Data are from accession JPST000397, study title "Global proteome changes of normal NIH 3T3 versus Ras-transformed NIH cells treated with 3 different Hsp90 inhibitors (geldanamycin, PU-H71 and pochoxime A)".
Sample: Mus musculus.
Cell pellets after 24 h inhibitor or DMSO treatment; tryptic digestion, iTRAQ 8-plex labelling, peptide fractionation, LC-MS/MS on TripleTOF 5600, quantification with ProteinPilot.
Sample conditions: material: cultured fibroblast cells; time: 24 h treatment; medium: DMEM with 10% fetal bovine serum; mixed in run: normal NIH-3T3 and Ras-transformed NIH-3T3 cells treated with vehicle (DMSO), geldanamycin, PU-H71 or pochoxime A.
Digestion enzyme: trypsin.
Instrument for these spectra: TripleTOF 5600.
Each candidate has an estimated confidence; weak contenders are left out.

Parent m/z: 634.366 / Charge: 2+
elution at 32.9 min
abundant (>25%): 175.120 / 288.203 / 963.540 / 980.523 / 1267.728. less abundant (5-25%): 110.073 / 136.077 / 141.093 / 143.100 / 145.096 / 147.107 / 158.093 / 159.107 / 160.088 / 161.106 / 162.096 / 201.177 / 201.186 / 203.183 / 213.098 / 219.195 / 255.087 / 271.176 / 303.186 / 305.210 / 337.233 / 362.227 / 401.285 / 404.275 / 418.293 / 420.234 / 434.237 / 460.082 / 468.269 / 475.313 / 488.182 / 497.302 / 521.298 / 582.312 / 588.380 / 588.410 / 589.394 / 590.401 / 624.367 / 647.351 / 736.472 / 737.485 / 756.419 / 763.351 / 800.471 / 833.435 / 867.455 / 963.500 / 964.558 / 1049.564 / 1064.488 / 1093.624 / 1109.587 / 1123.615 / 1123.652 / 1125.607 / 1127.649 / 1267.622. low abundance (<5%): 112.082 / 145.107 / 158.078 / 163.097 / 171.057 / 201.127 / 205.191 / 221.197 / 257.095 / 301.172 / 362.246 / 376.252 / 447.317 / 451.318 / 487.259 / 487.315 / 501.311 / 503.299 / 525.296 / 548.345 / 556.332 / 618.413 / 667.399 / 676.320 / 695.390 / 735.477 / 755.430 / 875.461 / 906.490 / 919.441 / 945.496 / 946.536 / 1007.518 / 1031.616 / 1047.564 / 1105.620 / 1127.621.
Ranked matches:
1) [iTRAQ8plex]-GYVQDLLR - favoured, 75%
2) something else - outside chance, 25%
Ion assignments: {"175.120": "y(1)", "288.203": "y(2)", "401.285": "y(3)", "906.490": "y(7)", "362.227": "b(1)", "525.296": "b(2)", "624.367": "b(3)", "867.455": "b(5)", "980.523": "b(6)", "1093.624": "b(7)", "158.093": "y(1)-NH3", "271.176": "y(2)-NH3", "963.500": "b(6)-NH3", "497.302": "a(2)", "1267.728": "prec", "136.077": "immonium Y", "305.210": "whole tag"}